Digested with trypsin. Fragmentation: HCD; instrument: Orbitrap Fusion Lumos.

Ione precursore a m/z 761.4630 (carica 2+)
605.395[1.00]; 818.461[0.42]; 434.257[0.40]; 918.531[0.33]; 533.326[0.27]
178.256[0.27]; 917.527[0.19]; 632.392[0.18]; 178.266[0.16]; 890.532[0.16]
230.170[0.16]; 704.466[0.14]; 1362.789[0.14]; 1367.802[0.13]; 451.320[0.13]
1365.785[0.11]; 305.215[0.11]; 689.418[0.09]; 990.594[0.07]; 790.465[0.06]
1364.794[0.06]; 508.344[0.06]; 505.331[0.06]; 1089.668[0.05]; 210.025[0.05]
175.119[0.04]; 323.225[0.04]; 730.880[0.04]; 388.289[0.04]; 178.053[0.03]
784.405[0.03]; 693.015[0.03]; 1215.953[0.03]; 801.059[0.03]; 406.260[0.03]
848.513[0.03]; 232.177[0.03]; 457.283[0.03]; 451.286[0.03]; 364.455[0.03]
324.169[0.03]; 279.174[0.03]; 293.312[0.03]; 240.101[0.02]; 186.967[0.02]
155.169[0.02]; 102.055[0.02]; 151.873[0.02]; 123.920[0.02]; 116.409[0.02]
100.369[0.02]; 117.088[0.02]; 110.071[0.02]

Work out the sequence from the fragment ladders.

The 2+ precursor at m/z 761.4630 corresponds to a neutral mass of 1520.911 Da.

y ladder as read from the C-terminus, with water plus a proton (19.018) as the base:
y1 451.320: +432.302 = K(+304.21)
y2 508.344: +57.024 = G
y3 605.395: +97.051 = P
y4 704.466: +99.071 = V
y 890.532: +186.066 = possibly W, or A + D, or E + G
Remaining mass between the last y ion and MH+: 631.39 = unidentified residues

b series | from N-terminus | start H+ (1.007):
b1 434.257: +433.250 = E with the terminal +304.21
b2 533.326: +99.069 = V
b3 632.392: +99.066 = V
b4 689.418: +57.026 = G
b5 818.461: +129.043 = E
b6 917.527: +99.066 = V
Difference between MH+ less water and the last b ion: 586.38 = unidentified residues

[+304.2071]-EVVGEVPGK[+304.2071], calculated mass 1520.906 Da, is the peptide that was matched.

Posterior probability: 99%
Fragment ions: [(102.055, "immonium E"), (305.215, "intact tag"), (406.260, "a1"), (434.257, "b1"), (451.320, "y1"), (505.331, "a2"), (508.344, "y2"), (533.326, "b2"), (605.395, "y3"), (632.392, "b3"), (689.418, "b4"), (704.466, "y4"), (790.465, "a5"), (818.461, "b5"), (890.532, "y6"), (917.527, "b6")]